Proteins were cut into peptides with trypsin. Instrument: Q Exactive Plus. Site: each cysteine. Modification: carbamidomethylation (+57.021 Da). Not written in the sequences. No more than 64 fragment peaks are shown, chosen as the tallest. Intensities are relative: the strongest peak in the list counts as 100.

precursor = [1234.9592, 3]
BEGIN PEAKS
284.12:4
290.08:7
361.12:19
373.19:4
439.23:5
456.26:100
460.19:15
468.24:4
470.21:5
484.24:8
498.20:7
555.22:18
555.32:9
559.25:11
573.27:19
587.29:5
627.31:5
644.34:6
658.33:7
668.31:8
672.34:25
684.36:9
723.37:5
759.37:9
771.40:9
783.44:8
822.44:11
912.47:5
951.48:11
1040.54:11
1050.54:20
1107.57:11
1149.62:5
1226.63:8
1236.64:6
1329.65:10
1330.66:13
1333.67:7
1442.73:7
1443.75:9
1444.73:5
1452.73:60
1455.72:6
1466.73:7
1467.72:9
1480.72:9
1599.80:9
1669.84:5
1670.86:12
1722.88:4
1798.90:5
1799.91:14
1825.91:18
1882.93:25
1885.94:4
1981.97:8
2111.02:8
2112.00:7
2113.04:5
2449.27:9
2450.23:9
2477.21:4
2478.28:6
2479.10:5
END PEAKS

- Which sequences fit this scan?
  LVCEAVVPEEKPAAVEVGPEFPESVQEVEVPPSR, probability 0.99

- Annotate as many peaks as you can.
  284.12 is GPE internal; 290.08 is CE internal; 361.12 is CEA internal; 373.19 is b3+; 439.23 is y4-NH3+; 456.26 is y4+; 460.19 is VCEA internal; 468.24 is PAAVE internal; 484.24 is PEEK internal; 555.32 is y5+; 573.27 is b5+; 644.34 is a6+; 672.34 is b6+; 684.36 is y6+; 771.40 is b7+; 783.44 is y7+; 912.47 is y8+; 1040.54 is y9+; 1226.63 is y11+; 1236.64 is b11-H2O+; 1333.67 is b12-H2O+; 1452.73 is y13+; 1466.73 is y27++; 1599.80 is y14+; 1825.91 is y16+; 1882.93 is y17+; 1981.97 is y18+; 2111.02 is y19+; 2477.21 is b23+